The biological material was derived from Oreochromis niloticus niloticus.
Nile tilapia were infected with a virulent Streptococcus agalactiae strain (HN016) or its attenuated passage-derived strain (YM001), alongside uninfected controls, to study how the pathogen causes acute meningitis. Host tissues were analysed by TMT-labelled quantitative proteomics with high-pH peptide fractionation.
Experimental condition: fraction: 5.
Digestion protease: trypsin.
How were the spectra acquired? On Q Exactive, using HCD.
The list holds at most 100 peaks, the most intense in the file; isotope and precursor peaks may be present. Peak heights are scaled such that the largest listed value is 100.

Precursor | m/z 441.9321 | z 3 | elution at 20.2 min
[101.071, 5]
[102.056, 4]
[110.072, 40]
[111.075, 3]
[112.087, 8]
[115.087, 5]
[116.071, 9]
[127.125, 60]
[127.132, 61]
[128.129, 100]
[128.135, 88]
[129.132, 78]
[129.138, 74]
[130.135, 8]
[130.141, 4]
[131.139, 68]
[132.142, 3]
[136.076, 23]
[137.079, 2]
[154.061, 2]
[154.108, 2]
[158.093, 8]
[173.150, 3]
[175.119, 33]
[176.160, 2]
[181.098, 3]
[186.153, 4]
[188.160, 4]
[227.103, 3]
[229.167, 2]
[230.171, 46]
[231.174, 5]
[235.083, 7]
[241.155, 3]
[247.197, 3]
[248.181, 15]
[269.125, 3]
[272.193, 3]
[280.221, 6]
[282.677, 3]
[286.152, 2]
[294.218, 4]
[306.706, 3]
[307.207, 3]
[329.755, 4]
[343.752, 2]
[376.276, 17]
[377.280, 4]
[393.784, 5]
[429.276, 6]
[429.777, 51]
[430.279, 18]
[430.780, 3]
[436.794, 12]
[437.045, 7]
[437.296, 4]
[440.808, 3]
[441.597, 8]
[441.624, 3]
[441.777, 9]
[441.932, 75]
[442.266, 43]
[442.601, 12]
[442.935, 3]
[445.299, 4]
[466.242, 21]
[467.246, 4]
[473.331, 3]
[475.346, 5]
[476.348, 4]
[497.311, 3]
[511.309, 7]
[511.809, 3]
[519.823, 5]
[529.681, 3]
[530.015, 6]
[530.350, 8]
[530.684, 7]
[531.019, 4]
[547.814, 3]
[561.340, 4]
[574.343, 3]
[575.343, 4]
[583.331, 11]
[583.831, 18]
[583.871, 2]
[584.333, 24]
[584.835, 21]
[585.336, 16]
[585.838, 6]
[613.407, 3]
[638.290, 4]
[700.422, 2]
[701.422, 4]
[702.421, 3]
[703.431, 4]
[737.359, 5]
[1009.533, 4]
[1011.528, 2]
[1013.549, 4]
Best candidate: (tmt)-K(tmt)VGDYQR
ID confidence: secure
Mods: a TMT 6/10/11-plex tag on the N-terminus and a TMT 6/10/11-plex tag on K1
Molecular formula: C53[13C]8H100N14[15N]2O16
Calculated monoisotopic mass: 1322.7712 Da
Explained intensity: 70%
Backbone bonds with an ion: 5 of 6
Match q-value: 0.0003
From protein: Hsp90 co-chaperone Cdc37 (CDC37, I3IZC1)
Location: 107-113
Species: Oreochromis niloticus
Measured neutral mass: 1322.774 Da
Fragment ions:
mz,ion
128.129,tag reporter
128.135,tag reporter
129.132,tag reporter
441.932,prec^3
129.138,tag reporter
131.139,tag reporter
127.132,tag reporter
127.125,tag reporter
429.777,b4^2
230.171,cleaved tag
442.266,prec^3 M+1
175.119,y1
136.076,Y immonium
466.242,y3
430.279,b4^2 M+1
442.601,prec^3 M+2
112.087,R-NH3 immonium
158.093,y1-NH3
130.135,tag reporter
511.309,b5^2
101.071,Q immonium
231.174,cleaved tag M+1
737.359,y6
467.246,y3 M+1
575.343,b6^2
294.218,b1^2
638.290,y5
130.141,tag reporter
511.809,b5^2 M+1
132.142,tag reporter M+1
442.935,prec^3 M+3
430.780,b4^2 M+2
286.152,y2-NH3
343.752,b2^2
137.079,Y immonium M+1